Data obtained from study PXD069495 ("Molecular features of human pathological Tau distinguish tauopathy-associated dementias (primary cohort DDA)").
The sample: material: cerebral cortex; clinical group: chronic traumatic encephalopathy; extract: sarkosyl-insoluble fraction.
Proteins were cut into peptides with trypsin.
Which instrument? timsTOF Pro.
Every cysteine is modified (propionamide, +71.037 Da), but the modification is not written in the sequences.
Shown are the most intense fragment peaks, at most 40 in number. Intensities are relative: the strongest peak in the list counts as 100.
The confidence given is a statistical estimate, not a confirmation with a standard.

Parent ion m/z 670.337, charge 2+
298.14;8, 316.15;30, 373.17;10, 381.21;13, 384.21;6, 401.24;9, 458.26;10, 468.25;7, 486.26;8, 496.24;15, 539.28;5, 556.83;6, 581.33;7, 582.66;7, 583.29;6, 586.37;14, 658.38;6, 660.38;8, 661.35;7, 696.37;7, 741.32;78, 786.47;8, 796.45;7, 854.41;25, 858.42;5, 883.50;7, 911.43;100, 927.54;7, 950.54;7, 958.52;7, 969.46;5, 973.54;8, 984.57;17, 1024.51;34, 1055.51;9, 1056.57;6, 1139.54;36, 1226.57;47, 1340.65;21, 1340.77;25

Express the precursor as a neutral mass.
Take the m/z, subtract 1.00728, multiply what remains by 2, and you get 1338.659 Da.

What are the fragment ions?
381.21 [y3 +FSK], 496.24 [y4 +D], 741.32 [y6 +AC], 854.41 [y7 +L], 911.43 [y8 +G], 1024.51 [y9 +L], 1139.54 [y10 +D], 1226.57 [y11 +S], 316.15 [b3 +ISD], 486.26 [b5 +LG], 298.14 [b3-H2O], 468.25 [b5-H2O], 581.33 [b6-H2O], 458.26 [a5], 373.17 [internal SDLG]

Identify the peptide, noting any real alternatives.
1) ISDLGLACDFSK (99%)

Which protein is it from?
Beta-adrenergic receptor kinase 1 (GRK2, P25098), residues 333 to 344 (not unique: other genes encoding it, 1).

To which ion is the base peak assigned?
You are looking at y8 at m/z 911.43, which corresponds to the last 8 residues (GLACDFSK), charge 1+.

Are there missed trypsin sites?
No site was missed.